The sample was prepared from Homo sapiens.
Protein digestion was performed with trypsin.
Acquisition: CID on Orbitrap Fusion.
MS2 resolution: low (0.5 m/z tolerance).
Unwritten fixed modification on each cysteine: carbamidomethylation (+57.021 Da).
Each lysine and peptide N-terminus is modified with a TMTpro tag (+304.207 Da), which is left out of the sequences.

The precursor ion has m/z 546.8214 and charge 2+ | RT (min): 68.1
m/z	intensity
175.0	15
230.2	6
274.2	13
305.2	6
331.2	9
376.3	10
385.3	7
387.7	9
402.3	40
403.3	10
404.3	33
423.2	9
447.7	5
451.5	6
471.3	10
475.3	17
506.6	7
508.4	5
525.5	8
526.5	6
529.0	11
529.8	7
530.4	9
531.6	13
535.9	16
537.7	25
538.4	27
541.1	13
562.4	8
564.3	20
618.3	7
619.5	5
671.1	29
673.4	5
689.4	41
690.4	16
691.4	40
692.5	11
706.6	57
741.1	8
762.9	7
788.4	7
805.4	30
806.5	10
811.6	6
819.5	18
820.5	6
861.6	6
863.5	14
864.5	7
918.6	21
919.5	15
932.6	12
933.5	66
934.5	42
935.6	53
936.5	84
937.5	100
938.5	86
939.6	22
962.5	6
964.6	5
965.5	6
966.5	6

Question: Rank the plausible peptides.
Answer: VASENLR
Est. probability: 0.99

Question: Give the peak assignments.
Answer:
ion	m/z
y6	689.4
y3	402.3
b4	691.4
b1	404.3
b5	805.4
precursor-H2O++	537.7
b6	918.6
b2	475.3
y6 iso1	690.4
b6 iso1	919.5
y1	175.0
b4 iso1	692.5
y3 iso1	403.3
a1	376.3
b5 iso1	806.5
b3	562.4
y3-NH3	385.3
y5	618.3
b5-NH3	788.4
b4-H2O	673.4